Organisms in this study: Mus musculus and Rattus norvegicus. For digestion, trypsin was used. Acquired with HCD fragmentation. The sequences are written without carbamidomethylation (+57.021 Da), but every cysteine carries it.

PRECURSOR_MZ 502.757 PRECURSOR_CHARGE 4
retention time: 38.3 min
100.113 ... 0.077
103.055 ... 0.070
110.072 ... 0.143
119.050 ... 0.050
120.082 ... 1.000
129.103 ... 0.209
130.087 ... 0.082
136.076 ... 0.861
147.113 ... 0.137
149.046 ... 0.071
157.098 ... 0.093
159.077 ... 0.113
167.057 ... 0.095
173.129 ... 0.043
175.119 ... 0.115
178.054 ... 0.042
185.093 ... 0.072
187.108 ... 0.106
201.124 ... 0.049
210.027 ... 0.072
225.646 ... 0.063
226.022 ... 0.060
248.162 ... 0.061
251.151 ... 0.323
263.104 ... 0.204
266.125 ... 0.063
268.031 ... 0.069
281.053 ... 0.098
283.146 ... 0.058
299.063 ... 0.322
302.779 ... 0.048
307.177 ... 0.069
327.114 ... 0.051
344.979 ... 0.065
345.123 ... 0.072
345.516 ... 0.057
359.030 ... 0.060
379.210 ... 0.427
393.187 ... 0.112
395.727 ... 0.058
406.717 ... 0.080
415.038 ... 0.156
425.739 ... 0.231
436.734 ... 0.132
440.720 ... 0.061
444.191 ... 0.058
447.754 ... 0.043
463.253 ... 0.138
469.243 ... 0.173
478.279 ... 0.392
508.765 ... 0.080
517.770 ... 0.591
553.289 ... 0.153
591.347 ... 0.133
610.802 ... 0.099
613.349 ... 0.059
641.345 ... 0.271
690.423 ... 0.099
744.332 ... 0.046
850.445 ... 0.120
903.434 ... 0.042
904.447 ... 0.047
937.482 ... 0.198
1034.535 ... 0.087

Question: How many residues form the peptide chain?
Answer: Peptide length = 18 residues.

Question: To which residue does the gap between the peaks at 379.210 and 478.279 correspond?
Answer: The gap equals 99.069 and corresponds to valine (V), which has a residue mass of 99.068.

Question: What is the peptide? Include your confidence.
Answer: LHQVYFDAPSCVKGGTTK
How sure: 99%

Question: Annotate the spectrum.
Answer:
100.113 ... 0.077 ?
103.055 ... 0.070 ?
110.072 ... 0.143 immonium H
119.050 ... 0.050 ?
120.082 ... 1.000 immonium F
129.103 ... 0.209 y1-H2O
130.087 ... 0.082 y1-NH3
136.076 ... 0.861 immonium Y
147.113 ... 0.137 y1
149.046 ... 0.071 ?
157.098 ... 0.093 PS-CO internal
159.077 ... 0.113 GT internal
167.057 ... 0.095 ?
173.129 ... 0.043 ?
175.119 ... 0.115 ?
178.054 ... 0.042 ?
185.093 ... 0.072 PS internal
187.108 ... 0.106 ?
201.124 ... 0.049 ?
210.027 ... 0.072 ?
225.646 ... 0.063 ?
226.022 ... 0.060 ?
248.162 ... 0.061 y2
251.151 ... 0.323 b2
263.104 ... 0.204 FD internal
266.125 ... 0.063 HQ internal
268.031 ... 0.069 ?
281.053 ... 0.098 ?
283.146 ... 0.058 ?
299.063 ... 0.322 ?
302.779 ... 0.048 ?
307.177 ... 0.069 ?
327.114 ... 0.051 PSC-H2O internal
344.979 ... 0.065 ?
345.123 ... 0.072 PSC internal
345.516 ... 0.057 y10+++
359.030 ... 0.060 ?
379.210 ... 0.427 b3
393.187 ... 0.112 ?
395.727 ... 0.058 ?
406.717 ... 0.080 ?
415.038 ... 0.156 ?
425.739 ... 0.231 ?
436.734 ... 0.132 ?
440.720 ... 0.061 ?
444.191 ... 0.058 PSCV internal
447.754 ... 0.043 ?
463.253 ... 0.138 y5
469.243 ... 0.173 y9++
478.279 ... 0.392 b4
508.765 ... 0.080 y10-H2O++
517.770 ... 0.591 y10++
553.289 ... 0.153 y11++
591.347 ... 0.133 y6
610.802 ... 0.099 y12++
613.349 ... 0.059 a5
641.345 ... 0.271 b5
690.423 ... 0.099 y7
744.332 ... 0.046 ?
850.445 ... 0.120 y8
903.434 ... 0.042 b7
904.447 ... 0.047 ?
937.482 ... 0.198 y9
1034.535 ... 0.087 y10

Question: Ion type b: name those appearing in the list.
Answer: b2, b3, b4, b5 and b7.

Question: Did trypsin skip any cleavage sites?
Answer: The peptide has 1, after K13.

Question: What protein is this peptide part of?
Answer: Synaptophysin (Syp, Q62277, Mus musculus), residues 77 to 94 (other genes whose proteins hold it: 1).

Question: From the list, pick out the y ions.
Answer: y1, y2, y5, y6, y7, y8, y9, y10, y11 and y12.